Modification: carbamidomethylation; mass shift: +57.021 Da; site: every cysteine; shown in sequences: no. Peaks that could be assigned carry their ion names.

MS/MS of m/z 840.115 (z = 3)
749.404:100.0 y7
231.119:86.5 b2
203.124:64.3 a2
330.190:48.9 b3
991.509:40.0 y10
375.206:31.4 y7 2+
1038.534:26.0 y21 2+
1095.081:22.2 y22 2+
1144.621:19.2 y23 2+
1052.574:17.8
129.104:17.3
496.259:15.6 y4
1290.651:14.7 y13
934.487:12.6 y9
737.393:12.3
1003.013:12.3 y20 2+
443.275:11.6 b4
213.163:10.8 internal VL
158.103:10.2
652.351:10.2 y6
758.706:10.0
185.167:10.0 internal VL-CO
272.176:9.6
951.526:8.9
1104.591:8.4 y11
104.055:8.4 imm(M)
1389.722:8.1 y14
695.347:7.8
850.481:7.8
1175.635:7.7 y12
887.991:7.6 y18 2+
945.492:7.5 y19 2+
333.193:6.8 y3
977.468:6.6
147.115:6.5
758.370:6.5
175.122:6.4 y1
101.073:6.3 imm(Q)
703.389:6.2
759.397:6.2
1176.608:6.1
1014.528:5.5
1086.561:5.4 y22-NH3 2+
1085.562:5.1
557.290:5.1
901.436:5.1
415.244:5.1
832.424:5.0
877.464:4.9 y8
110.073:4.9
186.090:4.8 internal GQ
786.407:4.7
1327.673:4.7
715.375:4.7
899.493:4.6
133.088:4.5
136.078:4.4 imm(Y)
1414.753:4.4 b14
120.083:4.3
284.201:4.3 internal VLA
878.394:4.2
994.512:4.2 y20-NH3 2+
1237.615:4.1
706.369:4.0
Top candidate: MVVLADDSGLKVDALGGQPGVYSAR (confident, 99%)
Modifications: none
Formula: C109H180N30O36S
Calculated monoisotopic mass: 2517.2897 Da
Explained intensity: 75%
Protein: Multifunctional fusion protein (rph, A0AAW8RBB3)
Residues: 315-339
Neutral mass: 2517.323 Da
Residues the ladder does not order: M1-V2, S8-K11, G20-V21, S23-A24

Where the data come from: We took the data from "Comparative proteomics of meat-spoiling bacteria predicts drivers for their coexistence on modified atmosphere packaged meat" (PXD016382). Recorded for this sample: material: bacterial cells; medium: meat simulation medium; time: exponential growth phase. Protease for the digest: trypsin. MS2 spectra: HCD, acquired on Q Exactive HF-X.